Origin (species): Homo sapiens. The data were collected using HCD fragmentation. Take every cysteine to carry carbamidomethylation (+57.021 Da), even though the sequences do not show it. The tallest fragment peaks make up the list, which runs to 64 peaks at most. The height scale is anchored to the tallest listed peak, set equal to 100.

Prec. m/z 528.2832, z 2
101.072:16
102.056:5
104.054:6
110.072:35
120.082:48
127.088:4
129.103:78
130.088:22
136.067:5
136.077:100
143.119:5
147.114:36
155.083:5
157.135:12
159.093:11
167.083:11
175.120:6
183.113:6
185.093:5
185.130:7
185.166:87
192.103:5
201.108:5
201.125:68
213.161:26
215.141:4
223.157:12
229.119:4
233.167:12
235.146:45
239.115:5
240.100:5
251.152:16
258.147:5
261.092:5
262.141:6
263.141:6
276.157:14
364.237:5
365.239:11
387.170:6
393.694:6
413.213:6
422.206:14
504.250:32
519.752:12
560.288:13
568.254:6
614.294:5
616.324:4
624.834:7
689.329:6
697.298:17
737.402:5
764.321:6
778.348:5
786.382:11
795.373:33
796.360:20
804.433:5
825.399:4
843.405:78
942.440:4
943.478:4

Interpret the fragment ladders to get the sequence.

At charge 2+, a precursor m/z of 528.2832 gives a neutral mass of 1054.552 Da.

y ions in order from the C-terminus, measured from water plus a proton (19.018):
y1 147.114: +128.096 = K
y2 276.157: +129.043 = E
y3 413.213: +137.056 = H
y4 560.288: +147.075 = F
y5 689.329: +129.041 = E
y6 786.382: +97.053 = P
y7 843.405: +57.023 = G
Last y -> MH+ (whole peptide): 212.15 = maybe L/I + V; order not shown

Together the steps give [212.15 Da]GPEFHEK, with each open stretch written as its mass.

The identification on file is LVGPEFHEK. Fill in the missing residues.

The gap of 212.15 is LV, calculated 212.152.
The peptide's calculated mass is 1054.545 Da.

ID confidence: 99%
Labelled peaks: y1 at 147.11, y2 at 276.16, y3 at 413.21, y4 at 560.29, y5 at 689.33, y6 at 786.38, y6^2+ at 393.69, y7 at 843.41, y7^2+ at 422.21, b2 at 213.16, y1-H2O at 129.10, y1-NH3 at 130.09, y2-H2O at 258.15, y7-H2O at 825.40, a2 at 185.17, E immonium at 102.06, H immonium at 110.07, F immonium at 120.08